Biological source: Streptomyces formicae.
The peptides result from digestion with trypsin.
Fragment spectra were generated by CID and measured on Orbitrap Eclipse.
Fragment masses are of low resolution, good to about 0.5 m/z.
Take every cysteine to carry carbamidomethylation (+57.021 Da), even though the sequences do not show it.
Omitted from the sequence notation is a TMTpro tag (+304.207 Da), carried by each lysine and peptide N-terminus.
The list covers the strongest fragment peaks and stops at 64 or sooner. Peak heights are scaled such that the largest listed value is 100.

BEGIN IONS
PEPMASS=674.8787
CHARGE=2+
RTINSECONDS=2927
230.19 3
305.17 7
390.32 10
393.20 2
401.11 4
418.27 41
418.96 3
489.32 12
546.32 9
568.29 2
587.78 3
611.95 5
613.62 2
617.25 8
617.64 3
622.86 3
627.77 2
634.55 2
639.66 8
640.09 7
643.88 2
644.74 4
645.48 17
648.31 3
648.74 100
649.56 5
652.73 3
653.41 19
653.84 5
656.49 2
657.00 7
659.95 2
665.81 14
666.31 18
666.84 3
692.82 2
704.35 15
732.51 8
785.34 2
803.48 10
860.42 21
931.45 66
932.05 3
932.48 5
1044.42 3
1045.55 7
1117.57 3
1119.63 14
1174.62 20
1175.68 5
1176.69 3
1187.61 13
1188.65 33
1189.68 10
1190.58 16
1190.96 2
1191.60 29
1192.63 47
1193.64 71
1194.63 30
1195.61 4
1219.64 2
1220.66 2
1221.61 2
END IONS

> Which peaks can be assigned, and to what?
y5 = 617.25; y6 = 704.35; y8 = 860.42; y9 = 931.45; b2 = 489.32; b4 = 645.48; b5 = 732.51; b8 = 1045.55; b9 = 1174.62; y3-NH3 = 401.11; y7-H2O = 785.34; a1 = 390.32; b1 or y3 = 418.27; b3 or y4 = 546.32; b6 or y7 = 803.48; precursor-H2O++ = 665.81; b9 isotope = 1175.68

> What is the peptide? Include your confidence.
LAGVSAQNER - confident

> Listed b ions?
b2, b4, b5, b8 and b9.

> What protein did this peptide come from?
AAA ATPase forming ring-shaped complexes (arc, A0A291Q4L0), residues 60 to 69.

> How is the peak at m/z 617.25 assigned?
mz=617.25; ion=y5; description=the last 5 residues (AQNER), charge 1+